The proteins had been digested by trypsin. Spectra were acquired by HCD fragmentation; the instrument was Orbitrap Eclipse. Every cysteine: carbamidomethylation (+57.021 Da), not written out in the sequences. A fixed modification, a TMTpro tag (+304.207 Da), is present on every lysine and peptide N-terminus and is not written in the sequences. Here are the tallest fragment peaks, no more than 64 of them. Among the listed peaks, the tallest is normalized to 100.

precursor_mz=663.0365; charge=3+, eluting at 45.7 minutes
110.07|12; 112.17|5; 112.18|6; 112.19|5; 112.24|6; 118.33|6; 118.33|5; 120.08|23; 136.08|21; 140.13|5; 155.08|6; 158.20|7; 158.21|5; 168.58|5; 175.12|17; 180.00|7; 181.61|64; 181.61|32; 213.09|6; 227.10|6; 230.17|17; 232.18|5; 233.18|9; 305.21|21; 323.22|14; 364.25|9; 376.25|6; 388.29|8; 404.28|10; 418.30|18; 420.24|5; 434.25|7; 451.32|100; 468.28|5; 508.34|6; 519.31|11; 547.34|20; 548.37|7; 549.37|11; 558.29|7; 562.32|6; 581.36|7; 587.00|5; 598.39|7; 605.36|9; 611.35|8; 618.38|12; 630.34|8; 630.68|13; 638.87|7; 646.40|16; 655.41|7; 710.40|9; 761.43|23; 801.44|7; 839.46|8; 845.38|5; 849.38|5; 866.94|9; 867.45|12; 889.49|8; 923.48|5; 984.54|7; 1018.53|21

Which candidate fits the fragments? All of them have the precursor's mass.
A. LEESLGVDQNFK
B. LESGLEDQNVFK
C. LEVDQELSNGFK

LEVDQELSNGFK, labeled C.

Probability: 99%
Fragment matches: 120.08 = immonium F, 305.21 = tag ion, 418.30 = b1, 451.32 = y1, 547.34 = b2, 581.36 = y2-NH3, 598.39 = y2, 646.40 = b3, 655.41 = y3, 761.43 = b4, 839.46 = y5-NH3, 889.49 = b5, 1018.53 = b6